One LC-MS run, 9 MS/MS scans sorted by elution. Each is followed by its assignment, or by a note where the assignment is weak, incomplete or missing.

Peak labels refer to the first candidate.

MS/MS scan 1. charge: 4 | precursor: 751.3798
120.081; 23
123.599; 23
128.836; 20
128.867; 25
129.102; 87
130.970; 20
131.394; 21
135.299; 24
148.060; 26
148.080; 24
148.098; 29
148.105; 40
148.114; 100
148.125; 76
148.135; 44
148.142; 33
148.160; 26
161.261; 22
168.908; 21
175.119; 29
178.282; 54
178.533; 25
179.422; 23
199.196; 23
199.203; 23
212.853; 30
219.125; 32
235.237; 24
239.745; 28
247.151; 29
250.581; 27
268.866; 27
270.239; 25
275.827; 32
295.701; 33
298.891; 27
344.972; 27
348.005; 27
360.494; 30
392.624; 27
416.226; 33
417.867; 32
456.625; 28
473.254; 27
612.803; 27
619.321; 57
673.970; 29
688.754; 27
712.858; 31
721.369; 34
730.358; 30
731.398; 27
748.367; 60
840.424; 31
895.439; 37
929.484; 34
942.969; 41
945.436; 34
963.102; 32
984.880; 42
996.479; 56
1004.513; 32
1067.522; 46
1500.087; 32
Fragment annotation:
mz,ion
175.119,y1 +R
619.321,y5
748.367,y6 +E
895.439,y7 +F
996.479,y8 +T
1067.522,y9 +A
929.484,y17^2
840.424,b15^2
473.254,y4-17
730.358,y6-18
120.081,imm(F)
Peptide call: TDKVYYHHTGHIGGIKQATFEEMIAR, probability 90%
Mods: none | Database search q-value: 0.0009

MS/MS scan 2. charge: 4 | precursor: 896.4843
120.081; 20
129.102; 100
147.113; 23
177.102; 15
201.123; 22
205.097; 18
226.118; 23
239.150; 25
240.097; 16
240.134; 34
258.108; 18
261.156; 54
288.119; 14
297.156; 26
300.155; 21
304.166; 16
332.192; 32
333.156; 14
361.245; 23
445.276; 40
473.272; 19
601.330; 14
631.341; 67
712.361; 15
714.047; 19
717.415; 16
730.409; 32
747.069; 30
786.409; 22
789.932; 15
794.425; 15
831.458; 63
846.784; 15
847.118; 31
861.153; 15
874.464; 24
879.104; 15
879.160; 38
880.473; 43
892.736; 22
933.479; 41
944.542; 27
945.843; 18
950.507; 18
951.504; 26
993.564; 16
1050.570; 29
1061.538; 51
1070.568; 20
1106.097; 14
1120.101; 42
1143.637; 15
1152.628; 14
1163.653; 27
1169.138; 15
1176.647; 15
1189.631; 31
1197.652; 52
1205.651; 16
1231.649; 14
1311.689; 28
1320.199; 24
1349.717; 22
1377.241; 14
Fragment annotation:
mz,ion
147.113,y1 +K
261.156,y2 +N
332.192,y3 +A
445.276,y4 +L
631.341,y6 +GE
730.409,y7 +V
831.458,y8 +T
944.542,y9 +I
1231.649,y12 +GET
1197.652,y23^2
473.272,b5
601.330,b6 +Q
786.409,b8 +QG
933.479,b9 +F
1061.538,b10 +Q
1189.631,b11 +K
1070.568,b20^2
714.047,b20^3
1120.101,b21^2 +V
747.069,b21^3
1176.647,b22^2 +I
846.784,b24^3 +GE
1320.199,b25^2 +T
880.473,b25^3
129.102,y1-18
712.361,b7-17
1311.689,b25-17^2
177.102,int GF-28
201.123,int SL
205.097,int GF
288.119,int GET
297.156,int PAQ
300.155,int IGE
333.156,int QGF
120.081,imm(F)
847.118,b24^3 iso1
Peptide call: KGSSLQQGFQKPAQAVNRDVVIGETITVGELANK, probability 99%
Mods: none | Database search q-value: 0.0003

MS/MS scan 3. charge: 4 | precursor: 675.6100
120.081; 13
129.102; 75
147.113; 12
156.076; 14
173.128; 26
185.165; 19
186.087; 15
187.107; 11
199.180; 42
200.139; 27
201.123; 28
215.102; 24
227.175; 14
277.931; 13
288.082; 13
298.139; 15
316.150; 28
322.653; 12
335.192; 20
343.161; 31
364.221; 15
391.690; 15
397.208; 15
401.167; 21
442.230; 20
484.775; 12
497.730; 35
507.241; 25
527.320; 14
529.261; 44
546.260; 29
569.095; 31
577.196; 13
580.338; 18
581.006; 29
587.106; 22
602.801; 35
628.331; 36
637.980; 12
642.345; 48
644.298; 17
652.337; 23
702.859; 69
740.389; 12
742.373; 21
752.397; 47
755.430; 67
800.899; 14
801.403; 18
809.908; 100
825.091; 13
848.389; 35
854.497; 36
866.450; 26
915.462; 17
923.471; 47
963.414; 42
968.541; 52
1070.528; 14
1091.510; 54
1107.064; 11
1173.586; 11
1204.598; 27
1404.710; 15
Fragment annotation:
mz,ion
147.113,y1 +K
335.192,y3 +TS
507.241,y5 +GD
644.298,y6 +H
322.653,y6^2
848.389,y8 +GF
963.414,y9 +D
1091.510,y10 +K
546.260,y10^2
1204.598,y11 +I
602.801,y11^2
652.337,y12^2 +V
1404.710,y13 +T
702.859,y13^2
752.397,y14^2 +V
809.908,y15^2 +D
866.450,y16^2 +I
923.471,y17^2 +N
825.091,y23^3
227.175,b2 +LL
527.320,b5 +KDG
642.345,b6 +D
755.430,b7 +I
854.497,b8 +V
968.541,b9 +N
484.775,b9^2
129.102,y1-18
800.899,y15-18^2
1107.064,y21-17^2
199.180,a2
173.128,int VT-28
187.107,int DV-28
201.123,int VT
215.102,int DV
288.082,int DGD
298.139,int DVT-18
316.150,int DVT
343.161,int NID
401.167,int DGDI
442.230,int DIVN
120.081,imm(F)
801.403,y15-18^2 iso1
Peptide call: LLKDGDIVNIDVTVIKDGFHGDTSK, probability 99%
Mods: none | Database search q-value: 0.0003

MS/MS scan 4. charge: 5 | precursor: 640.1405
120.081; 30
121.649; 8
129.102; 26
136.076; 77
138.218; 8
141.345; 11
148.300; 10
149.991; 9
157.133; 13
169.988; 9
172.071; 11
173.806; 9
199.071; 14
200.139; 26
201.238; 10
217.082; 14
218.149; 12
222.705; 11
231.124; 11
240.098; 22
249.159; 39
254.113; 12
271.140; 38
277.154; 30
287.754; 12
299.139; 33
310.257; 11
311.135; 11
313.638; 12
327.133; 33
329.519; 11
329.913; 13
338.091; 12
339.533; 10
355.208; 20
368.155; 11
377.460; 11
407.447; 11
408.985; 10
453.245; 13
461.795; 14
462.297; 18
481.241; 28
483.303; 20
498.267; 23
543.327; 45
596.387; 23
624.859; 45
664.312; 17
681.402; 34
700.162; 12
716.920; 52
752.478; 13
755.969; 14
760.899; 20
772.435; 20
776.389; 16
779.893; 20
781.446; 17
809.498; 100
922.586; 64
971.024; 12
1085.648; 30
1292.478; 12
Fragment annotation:
mz,ion
218.149,y2 +AK
355.208,y3 +H
483.303,y4 +K
596.387,y5 +I
752.478,y7 +GV
809.498,y8 +G
922.586,y9 +I
461.795,y9^2
1085.648,y10 +Y
543.327,y10^2
624.859,y11^2 +Y
681.402,y12^2 +L
716.920,y13^2 +A
172.071,b2 +NG
271.140,b3 +V
498.267,b5 +NL
129.102,y1-18
200.139,y2-18
772.435,y14-17^2
254.113,b3-17
368.155,b4-17
481.241,b5-17
199.071,int SE-18
217.082,int SE
249.159,int LY-28
277.154,int LY
299.139,int YY-28
327.133,int YY
120.081,imm(F)
136.076,imm(Y)
Peptide call: NGVNLFAGDKYAGLSEQALYYIGGVIKHAK, probability 90%
Mods: none | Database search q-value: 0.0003

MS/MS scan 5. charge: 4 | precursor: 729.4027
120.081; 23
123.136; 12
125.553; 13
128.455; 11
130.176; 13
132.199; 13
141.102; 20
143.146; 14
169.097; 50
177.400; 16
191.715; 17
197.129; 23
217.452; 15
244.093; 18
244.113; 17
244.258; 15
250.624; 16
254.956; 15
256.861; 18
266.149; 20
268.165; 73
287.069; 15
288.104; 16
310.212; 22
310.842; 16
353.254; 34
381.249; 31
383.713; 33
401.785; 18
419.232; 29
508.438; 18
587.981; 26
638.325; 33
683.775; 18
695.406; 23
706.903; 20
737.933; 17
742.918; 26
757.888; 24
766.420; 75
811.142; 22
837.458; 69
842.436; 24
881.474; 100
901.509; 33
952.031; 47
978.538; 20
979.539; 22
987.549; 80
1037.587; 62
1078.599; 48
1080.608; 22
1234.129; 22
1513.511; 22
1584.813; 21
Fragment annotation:
mz,ion
766.420,y7
383.713,y7^2
837.458,y8 +A
419.232,y8^2
1078.599,y11 +GAI
742.918,y15^2
901.509,y18^2 +GLF
952.031,y19^2 +T
987.549,y20^2 +A
169.097,b2 +AP
268.165,b3 +V
381.249,b4 +I
842.436,b8
978.538,y20-18^2
141.102,a2
353.254,a4
197.129,int PV
244.093,int NE
310.212,int PVI
120.081,imm(F)
Peptide call: APVIFANEVATGLFGHLVGAIAGGSVYRK, probability 90%
Mods: none | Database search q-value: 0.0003

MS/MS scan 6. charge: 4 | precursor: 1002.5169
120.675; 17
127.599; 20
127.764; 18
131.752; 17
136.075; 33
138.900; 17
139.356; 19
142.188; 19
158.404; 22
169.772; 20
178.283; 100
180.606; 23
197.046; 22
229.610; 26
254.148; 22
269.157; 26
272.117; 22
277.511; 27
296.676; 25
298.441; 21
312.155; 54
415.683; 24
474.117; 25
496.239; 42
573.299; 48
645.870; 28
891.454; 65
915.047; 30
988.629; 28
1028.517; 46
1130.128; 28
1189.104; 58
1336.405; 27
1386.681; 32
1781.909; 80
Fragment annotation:
mz,ion
573.299,y5
1386.681,y13
1781.909,y17
891.454,y17^2
1028.517,b10
1189.104,b23-17^2
312.155,int PVD
496.239,int PSPVD
136.075,imm(Y)
Peptide call: NKGVQAMLDAVIDYLPSPVDVPAINGILDDGKDTPAER, probability 60%

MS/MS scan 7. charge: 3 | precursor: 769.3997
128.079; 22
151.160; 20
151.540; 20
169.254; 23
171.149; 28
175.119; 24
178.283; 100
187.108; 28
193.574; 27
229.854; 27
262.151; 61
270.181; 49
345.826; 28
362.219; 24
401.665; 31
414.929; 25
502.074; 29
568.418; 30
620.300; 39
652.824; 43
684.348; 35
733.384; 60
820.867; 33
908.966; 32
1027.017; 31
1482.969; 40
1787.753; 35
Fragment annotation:
mz,ion
175.119,y1 +R
262.151,y2 +S
620.300,y6
733.384,y7 +I
270.181,b3 +VVA
171.149,a2
Peptide call: VVALGDTDFTDVAAVVITAADSR, probability 60%

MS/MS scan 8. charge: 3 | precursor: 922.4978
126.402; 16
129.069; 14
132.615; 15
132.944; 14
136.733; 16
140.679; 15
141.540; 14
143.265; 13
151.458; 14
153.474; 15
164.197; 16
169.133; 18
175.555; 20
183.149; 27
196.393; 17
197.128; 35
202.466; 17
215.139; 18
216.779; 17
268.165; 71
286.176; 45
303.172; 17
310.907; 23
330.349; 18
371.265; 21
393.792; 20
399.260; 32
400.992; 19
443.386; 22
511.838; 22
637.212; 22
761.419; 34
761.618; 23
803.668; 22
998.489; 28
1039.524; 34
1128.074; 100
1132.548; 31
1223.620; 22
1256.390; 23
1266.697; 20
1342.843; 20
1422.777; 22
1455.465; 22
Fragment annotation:
mz,ion
761.419,y8
1039.524,y10 +FM
1266.697,y12 +KV
1422.777,y14 +GV
215.139,b2 +IT
286.176,b3 +A
399.260,b4 +I
197.128,b2-18
268.165,b3-18
371.265,a4
Peptide call: ITAILPVTEFEEGVKVFMATANGTVK, probability 90%
Mods: none | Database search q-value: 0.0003

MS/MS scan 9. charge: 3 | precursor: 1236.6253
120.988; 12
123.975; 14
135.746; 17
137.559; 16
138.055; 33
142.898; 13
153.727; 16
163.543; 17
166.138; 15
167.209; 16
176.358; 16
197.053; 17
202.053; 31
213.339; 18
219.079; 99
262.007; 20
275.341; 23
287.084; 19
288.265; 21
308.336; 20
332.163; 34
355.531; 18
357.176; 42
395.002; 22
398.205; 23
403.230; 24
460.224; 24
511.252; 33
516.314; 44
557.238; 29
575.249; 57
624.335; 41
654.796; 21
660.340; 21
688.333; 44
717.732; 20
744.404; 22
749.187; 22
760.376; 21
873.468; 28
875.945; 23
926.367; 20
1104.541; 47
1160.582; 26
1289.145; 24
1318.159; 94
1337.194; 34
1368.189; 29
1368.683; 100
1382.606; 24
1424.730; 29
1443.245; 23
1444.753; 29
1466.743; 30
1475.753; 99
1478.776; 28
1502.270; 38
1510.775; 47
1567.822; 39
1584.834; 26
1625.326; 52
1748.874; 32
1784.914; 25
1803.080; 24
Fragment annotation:
mz,ion
403.230,y4
516.314,y5 +L
873.468,y8 +LED
1748.874,y16
1160.582,y21^2
1289.145,y24^2 +GTV
1368.189,y26^2 +TG
1424.730,y27^2 +L
1510.775,y29^2 +AT
219.079,b2 +AM(+15.99)
332.163,b3 +L
460.224,b4 +Q
575.249,b5 +D
688.333,b6 +I
1466.743,y28-17^2
1478.776,y29-64^2
1502.270,y29-17^2
511.252,b5-64
557.238,b5-18
624.335,b6-64
660.340,a6
357.176,int LQD
Peptide call: AM(+15.99)LQDIATLTGGTVISEEIGM(+15.99)ELEKATLEDLGQAK, probability 90%
Mods: oxidation on M2 and oxidation on M21 | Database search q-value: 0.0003

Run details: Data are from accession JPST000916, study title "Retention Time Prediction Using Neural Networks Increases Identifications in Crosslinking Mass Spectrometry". The sample was taken from Escherichia coli. The study develops a neural network (xiRT) to predict chromatographic retention times of crosslinked peptides and uses them to rescore crosslink identifications. Data come from a DSS-crosslinked E. coli lysate separated by SEC, SCX, hSAX and reversed-phase chromatography, and from a crosslinked Fanconi anaemia monoubiquitin ligase complex separated by SCX and reversed phase. Sample details: material: Fanconi anaemia monoubiquitin ligase complex; extract: SCX fractionation; fraction: SCX 25 to 28. Cleaved with trypsin. Instrument: Q Exactive.